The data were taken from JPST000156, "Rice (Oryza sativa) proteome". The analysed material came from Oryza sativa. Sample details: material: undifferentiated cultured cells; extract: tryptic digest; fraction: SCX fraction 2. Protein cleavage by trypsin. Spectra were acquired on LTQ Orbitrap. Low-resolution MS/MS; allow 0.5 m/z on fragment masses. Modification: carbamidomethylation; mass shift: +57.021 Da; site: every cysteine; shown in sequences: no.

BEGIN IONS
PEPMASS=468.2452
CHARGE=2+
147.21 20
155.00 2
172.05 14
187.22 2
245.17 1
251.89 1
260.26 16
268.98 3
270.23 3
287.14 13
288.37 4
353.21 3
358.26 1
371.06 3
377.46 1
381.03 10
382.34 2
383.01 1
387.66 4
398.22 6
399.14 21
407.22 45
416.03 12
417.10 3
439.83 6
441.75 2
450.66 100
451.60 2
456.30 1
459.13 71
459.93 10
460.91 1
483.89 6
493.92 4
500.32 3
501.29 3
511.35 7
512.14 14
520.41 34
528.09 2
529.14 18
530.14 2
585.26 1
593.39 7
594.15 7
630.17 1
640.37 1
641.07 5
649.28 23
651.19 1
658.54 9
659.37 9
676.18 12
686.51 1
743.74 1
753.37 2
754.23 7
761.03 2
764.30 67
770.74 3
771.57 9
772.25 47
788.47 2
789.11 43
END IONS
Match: GNDEIFIK, 99%
PTMs: none
Formula: C42H66N10O14
Calculated monoisotopic mass: 934.4760 Da
Mass error: -0.2 ppm
Share of listed intensity explained: 68%
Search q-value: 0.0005
Neutral mass: 934.476 Da
What each peak is: y1 at 147.21 | b2-NH3 at 155.00 | b2 at 172.05 | y2 at 260.26 | b3-H2O at 268.98 | b3 at 287.14 | b4-H2O at 398.22 | b4-NH3 at 399.14 | y3 at 407.22 | b4 at 416.03 | b4 iso1 at 417.10 | y7 2+ at 439.83 | prec-H2O 2+ at 459.13 | b5-H2O at 511.35 | b5-NH3 at 512.14 | y4 at 520.41 | b5 at 529.14 | b5 iso1 at 530.14 | y5 at 649.28 | b6 at 676.18 | y6 at 764.30 | b7-NH3 at 772.25 | b7 at 789.11